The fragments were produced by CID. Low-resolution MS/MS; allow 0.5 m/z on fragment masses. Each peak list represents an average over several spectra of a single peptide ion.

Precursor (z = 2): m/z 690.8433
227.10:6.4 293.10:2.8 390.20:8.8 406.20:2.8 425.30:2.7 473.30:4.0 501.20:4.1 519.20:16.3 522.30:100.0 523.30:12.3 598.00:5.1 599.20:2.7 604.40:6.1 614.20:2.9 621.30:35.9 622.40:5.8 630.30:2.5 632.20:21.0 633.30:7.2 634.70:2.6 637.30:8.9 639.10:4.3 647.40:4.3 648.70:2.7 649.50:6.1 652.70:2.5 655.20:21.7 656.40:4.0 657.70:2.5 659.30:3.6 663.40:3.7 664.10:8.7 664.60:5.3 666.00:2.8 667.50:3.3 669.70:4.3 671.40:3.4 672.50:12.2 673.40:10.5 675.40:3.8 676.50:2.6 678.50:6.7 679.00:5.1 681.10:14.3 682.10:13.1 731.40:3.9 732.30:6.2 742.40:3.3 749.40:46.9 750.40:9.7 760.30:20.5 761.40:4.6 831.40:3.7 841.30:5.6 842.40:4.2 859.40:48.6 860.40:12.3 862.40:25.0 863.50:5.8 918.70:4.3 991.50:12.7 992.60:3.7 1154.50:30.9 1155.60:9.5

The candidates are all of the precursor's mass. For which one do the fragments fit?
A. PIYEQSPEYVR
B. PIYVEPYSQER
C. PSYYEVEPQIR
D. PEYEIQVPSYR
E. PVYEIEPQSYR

Answer: D

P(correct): 0.99
Annotation: 227.10 = b2+, 390.20 = b3+, 425.30 = y3+, 501.20 = b4-H2O+, 519.20 = b4+, 522.30 = y4+, 523.30 = y4+ 13C, 614.20 = b5-H2O+, 621.30 = y5+, 622.40 = y5+ 13C, 632.20 = b5+, 633.30 = b5+ 13C, 731.40 = y6-H2O+, 742.40 = b6-H2O+, 749.40 = y6+, 750.40 = y6+ 13C, 760.30 = b6+, 761.40 = b6+ 13C, 831.40 = a7+, 841.30 = b7-H2O+, 859.40 = b7+, 860.40 = b7+ 13C, 862.40 = y7+, 863.50 = y7+ 13C, 991.50 = y8+, 992.60 = y8+ 13C, 1154.50 = y9+, 1155.60 = y9+ 13C